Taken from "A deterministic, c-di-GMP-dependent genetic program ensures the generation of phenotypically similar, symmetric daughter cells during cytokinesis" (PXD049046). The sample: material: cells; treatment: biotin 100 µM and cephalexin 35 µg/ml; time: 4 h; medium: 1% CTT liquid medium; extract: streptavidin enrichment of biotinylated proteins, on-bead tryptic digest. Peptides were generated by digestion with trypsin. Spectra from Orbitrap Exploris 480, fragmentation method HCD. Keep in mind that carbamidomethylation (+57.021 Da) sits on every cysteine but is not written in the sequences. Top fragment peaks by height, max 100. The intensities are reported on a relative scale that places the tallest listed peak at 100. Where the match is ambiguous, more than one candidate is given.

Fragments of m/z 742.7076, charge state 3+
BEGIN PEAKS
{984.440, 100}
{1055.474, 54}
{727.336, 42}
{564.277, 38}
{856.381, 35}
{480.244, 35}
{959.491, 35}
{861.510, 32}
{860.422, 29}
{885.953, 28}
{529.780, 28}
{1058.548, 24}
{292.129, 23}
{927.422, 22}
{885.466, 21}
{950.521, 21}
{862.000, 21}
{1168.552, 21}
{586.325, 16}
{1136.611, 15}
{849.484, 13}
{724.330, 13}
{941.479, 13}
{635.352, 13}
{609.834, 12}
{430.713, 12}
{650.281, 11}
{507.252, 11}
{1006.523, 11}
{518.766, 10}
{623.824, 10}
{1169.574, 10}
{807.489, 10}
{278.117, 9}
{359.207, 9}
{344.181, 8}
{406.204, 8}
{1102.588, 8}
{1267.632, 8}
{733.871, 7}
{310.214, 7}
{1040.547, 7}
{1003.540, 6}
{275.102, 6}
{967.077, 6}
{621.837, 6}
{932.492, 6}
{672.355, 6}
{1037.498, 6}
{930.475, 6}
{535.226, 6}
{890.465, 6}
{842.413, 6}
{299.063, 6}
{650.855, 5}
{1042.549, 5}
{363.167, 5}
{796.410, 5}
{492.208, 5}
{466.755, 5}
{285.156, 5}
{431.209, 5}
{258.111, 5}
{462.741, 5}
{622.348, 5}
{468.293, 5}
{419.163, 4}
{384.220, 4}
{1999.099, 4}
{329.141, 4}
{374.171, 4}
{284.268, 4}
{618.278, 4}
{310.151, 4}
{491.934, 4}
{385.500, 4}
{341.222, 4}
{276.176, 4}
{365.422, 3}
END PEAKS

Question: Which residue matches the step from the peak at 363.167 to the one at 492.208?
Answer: The gap is 129.041, which matches glutamate (E), residue mass 129.043.

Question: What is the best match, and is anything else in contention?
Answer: {"YQAEGTPLVVLAGAEYGTGSSR": "99%"}

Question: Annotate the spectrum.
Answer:
mz,ion
258.111,int. AEG
275.102,b2-NH3
292.129,b2
310.214,int. PLV
363.167,b3
406.204,y4
492.208,b4
507.252,y5
564.277,y6
650.281,b6
727.336,y7
842.413,b8-H2O
856.381,y8
860.422,b8
927.422,y9
932.492,y19^2+
941.479,b9-H2O
959.491,b9
984.440,y10
1040.547,b10-H2O
1055.474,y11
1058.548,b10
1168.552,y12
1267.632,y13

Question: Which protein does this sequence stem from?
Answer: Aconitate hydratase (acnA, A0A7Y4IGI1), residues 775 to 796; it is shared, with other genes numbering 1.

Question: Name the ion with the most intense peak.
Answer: You are looking at y10 at m/z 984.440, which corresponds to the last 10 residues (GAEYGTGSSR), charge 1+.